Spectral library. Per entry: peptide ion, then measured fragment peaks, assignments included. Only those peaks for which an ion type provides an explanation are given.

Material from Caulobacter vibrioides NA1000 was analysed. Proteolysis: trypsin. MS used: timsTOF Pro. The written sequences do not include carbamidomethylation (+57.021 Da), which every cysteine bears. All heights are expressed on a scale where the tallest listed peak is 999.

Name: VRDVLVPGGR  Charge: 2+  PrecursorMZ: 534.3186
354.18   17 <b3-NH3>, 371.21   17 <b3>, 386.21   31 <y4>
583.36   12 <b5>, 598.37   35 <y6>, 654.43   50 <a6>
682.42   18 <b6>, 697.44   38 <y7>, 812.47   15 <y8>
968.56   48 <y9>, 1067.63   999 <p>
Confidence: 0.99

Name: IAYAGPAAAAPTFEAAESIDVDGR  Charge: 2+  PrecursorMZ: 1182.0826
419.23   25 <b4>, 446.24   12 <y4>, 476.25   21 <b5>
561.26   22 <y5>, 644.35   42 <b7>, 687.38   15 <a8>
715.38   80 <b8>, 761.38   22 <y7>, 786.42   30 <b9>
787.42   30 <b9 iso1>, 857.45   90 <b10>, 890.44   10 <y8>
972.97   22 <y20 2+>, 1506.71   22 <y14>, 1577.74   15 <y15>
1887.91   83 <y19>, 1944.93   48 <y20>, 2015.98   42 <y21>
2179.04   42 <y22>, 2363.15   999 <p>
Confidence: 0.99

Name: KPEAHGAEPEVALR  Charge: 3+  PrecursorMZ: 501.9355
227.10   110 <internal PE>, 282.15   44 <b5 2+>, 288.20   39 <y2>
302.14   53 <b6-NH3 2+>, 326.17   46 <internal PEV>, 346.18   43 <b7 2+>
359.24   46 <y3>, 395.17   75 <internal EAHG>, 426.23   76 <b4>
458.31   336 <y4>, 539.79   116 <y10 2+>, 563.26   144 <internal PEAHGA>
566.30   56 <y11-H2O 2+>, 569.34   95 <y5-H2O>, 573.28   45 <b11 2+>
575.30   69 <y11 2+>, 587.35   272 <y5>, 620.32   47 <b6>
639.83   43 <y12 2+>, 679.34   36 <y13-H2O 2+>, 684.40   999 <y6>
691.35   63 <b7>, 796.43   46 <y7-NH3>, 803.36   47 <b8-NH3>
813.45   133 <y7>, 820.40   312 <b8>, 884.48   57 <y8>
917.45   105 <b9>, 924.50   52 <y9-NH3>, 941.52   83 <y9>
1375.70   238 <y13>
Confidence: 0.99